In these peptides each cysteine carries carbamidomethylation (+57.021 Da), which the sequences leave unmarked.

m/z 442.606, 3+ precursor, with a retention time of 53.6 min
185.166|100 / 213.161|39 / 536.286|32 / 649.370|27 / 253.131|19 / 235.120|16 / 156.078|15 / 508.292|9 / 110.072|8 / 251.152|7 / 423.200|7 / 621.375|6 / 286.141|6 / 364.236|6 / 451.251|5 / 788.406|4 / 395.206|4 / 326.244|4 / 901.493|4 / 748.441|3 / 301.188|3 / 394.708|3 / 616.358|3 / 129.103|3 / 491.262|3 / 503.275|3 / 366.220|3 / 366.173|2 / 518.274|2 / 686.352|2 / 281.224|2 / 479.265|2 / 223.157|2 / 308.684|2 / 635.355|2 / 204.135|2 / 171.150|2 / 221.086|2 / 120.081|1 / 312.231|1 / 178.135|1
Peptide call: LVLVLGDLHIPH, 99%
Formula: C63H104N16O15
Bonds covered: 9 of 11
Measured neutral mass: 1324.796 Da
Peak identities: 156.078: y1; 253.131: y2; 366.220: y3; 503.275: y4; 616.358: y5; 308.684: y5^2; 788.406: y7; 394.708: y7^2; 901.493: y8; 451.251: y8^2; 213.161: b2; 326.244: b3; 235.120: y2-H2O; 185.166: a2; 223.157: int(LH-CO); 251.152: int(LH); 286.141: int(LGD); 312.231: int(VLV); 364.236: int(LHI); 423.200: int(GDLH); 479.265: int(DLHI); 110.072: imm H

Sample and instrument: The specimen is from Homo sapiens. Fragmentation was carried out by HCD.